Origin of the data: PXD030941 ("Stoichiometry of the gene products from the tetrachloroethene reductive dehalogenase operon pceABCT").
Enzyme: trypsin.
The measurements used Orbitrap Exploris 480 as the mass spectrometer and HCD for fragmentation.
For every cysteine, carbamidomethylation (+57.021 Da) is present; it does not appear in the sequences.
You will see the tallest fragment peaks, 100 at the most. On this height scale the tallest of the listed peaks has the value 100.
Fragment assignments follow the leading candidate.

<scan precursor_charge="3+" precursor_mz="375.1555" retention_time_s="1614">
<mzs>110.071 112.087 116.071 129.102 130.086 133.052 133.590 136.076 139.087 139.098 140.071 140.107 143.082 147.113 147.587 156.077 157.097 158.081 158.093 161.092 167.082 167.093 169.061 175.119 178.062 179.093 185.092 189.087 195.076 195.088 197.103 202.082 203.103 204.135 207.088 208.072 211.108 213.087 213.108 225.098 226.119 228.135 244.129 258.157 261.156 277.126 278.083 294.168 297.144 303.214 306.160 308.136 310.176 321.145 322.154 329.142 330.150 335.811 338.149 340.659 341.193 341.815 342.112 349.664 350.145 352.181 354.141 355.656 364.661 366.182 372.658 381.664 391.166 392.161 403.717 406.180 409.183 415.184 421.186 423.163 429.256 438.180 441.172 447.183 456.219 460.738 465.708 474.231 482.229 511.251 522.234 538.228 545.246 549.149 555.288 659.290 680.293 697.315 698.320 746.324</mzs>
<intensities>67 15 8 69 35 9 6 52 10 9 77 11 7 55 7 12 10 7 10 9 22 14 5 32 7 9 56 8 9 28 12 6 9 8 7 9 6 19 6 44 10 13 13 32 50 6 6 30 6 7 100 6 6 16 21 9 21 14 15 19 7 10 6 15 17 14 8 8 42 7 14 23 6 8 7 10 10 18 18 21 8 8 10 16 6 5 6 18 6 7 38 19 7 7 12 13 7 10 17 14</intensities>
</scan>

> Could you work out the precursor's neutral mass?
From (m/z − 1.00728) × 3 we get 1122.445 Da.

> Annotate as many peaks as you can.
175.119 y1+ +R, 306.160 y2+ +M, 421.186 y3+ +D, 522.234 y4+ +T, 659.290 y5+ +H, 330.150 y5++, 746.324 y6+ +S, 447.183 y7++ +M[Oxidation], 158.093 y1-NH3+, 321.145 y5-H2O++, 364.661 y6-H2O++, 415.184 y7-CH4SO++, 438.180 y7-H2O++, 213.087 b2-H2O+, 538.228 b5-CH4SO+, 203.103 a2+, 354.141 internal HTD, 441.172 internal SHTD, 110.071 immonium H, 112.087 immonium R-NH3

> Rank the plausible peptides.
ETM[Oxidation]SHTDMR
P(correct): 0.99

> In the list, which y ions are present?
y1, y2, y3, y4, y5, y6 and y7.

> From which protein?
Aminotransferase class V-fold PLP-dependent enzyme (GQ588_14475, A0A857DK66), residues 26 to 34.